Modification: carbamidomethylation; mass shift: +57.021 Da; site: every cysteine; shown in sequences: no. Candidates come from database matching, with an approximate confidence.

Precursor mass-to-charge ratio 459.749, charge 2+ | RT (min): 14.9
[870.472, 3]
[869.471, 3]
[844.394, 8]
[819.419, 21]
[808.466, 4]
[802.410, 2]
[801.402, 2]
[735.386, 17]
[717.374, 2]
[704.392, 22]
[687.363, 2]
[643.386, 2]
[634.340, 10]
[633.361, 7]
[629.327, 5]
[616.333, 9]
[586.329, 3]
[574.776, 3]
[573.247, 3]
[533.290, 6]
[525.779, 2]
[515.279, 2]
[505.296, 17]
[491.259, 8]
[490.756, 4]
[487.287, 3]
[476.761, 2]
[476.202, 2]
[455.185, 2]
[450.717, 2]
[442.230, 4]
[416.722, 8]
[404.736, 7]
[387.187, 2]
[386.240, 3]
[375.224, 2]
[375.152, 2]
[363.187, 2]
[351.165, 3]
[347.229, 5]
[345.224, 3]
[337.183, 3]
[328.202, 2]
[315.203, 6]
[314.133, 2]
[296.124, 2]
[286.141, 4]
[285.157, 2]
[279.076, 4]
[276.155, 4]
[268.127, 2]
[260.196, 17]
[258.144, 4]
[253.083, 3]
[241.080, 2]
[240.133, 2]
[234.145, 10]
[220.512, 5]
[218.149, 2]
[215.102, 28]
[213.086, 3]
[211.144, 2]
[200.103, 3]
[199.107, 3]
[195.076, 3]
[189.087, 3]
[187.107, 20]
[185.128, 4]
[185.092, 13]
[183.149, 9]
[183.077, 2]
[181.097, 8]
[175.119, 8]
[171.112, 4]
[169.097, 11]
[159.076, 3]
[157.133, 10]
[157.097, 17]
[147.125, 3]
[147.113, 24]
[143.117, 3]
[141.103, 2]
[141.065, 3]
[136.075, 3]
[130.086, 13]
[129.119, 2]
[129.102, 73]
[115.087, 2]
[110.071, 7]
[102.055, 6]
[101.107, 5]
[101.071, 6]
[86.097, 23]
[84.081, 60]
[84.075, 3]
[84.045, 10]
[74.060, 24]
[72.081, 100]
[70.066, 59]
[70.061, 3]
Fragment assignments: 72.08 V immonium; 129.10 y1-H2O; 84.08 K-NH3 immonium; 215.10 b2; 74.06 T immonium; 147.11 y1; 86.10 L/I immonium; 704.39 y7; 819.42 y8; 187.11 a2; 505.30 y5; 130.09 y1-NH3; 84.05 Q-NH3 immonium; 234.15 y2; 616.33 y6-NH3; 633.36 y6; 101.07 Q immonium; 347.23 y3; 101.11 K immonium; 258.14 a3; 286.14 b3; 487.29 y5-H2O; 687.36 y7-NH3; 801.40 y8-H2O; 268.13 b3-H2O
Rank 1: VDAQGTLSK, 0.99
Elemental formula: C38H67N11O15 | Theoretical neutral mass: 917.4818 Da | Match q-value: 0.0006 | Source protein: Myelin basic protein (MBP, P02686) | Measured neutral mass: 917.483 Da

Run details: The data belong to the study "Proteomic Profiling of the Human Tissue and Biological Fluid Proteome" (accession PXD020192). Species sampled: Homo sapiens. The sample: material: medulla oblongata; clinical group: normal. The digest was prepared with trypsin. How were the spectra acquired? On Q Exactive HF, using HCD.